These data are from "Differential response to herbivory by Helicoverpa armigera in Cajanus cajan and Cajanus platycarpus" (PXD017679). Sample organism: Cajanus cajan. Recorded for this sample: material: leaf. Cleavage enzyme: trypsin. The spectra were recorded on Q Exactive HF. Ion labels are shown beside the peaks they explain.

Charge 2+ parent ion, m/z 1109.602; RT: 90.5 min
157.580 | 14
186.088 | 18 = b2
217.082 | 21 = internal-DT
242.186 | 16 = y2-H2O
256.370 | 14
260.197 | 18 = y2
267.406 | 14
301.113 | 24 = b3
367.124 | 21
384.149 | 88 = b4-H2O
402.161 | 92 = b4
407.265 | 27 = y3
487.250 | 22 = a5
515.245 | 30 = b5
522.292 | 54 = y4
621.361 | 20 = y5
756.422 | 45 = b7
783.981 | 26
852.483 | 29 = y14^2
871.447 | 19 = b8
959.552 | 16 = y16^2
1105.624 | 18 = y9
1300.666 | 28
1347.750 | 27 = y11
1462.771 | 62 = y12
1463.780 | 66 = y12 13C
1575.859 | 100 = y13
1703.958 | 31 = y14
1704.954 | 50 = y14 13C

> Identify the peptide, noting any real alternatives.
* ANDTIKLDLEENKIVDFIK [0.99]